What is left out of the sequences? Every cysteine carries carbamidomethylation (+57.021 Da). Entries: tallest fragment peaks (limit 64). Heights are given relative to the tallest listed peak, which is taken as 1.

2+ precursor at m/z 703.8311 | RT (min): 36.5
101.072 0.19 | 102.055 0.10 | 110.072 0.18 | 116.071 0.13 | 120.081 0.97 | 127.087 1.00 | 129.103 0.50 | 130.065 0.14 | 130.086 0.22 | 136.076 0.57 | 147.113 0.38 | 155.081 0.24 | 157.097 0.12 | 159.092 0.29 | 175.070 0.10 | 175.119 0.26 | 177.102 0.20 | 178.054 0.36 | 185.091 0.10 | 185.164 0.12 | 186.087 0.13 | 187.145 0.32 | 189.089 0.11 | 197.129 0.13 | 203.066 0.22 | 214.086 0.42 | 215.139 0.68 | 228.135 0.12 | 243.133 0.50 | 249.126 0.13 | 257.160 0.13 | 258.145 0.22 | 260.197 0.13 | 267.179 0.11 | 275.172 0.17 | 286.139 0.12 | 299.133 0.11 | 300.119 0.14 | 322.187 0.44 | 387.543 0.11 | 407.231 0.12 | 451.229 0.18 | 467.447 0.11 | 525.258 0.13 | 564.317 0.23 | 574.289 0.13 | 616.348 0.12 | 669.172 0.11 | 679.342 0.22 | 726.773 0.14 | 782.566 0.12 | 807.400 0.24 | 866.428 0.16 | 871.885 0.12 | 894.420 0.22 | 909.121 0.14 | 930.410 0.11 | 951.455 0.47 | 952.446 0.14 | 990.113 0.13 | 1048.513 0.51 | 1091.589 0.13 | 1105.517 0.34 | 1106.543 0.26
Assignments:
101.072 imm. Q
102.055 imm. E
120.081 imm. F
175.070 a2
175.119 y1
203.066 b2
299.133 int. GPGS
322.187 y2
451.229 y3
564.317 y4
679.342 y5
807.400 y6
894.420 y7
951.455 y8
1048.513 y9
1105.517 y10
Hits:
  SDVGPGSQDLEFR (0.99)
Mods: none
Elemental formula: C59H91N17O23
Calculated mass: 1405.6474 Da
Precursor error: +0.2 ppm
Bonds covered: 11 of 12
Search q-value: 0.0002
From protein: Plectin/eS10 N-terminal domain-containing protein (RRG08_008127, A0AAE0Z523)
Position in protein: 214-226

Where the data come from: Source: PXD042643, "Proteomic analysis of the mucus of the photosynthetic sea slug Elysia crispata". The sample was taken from Elysia crispata. Recorded for this sample: material: mucus; time: adult. Proteolysis: trypsin. Mass spectrometer Q Exactive, fragmentation HCD.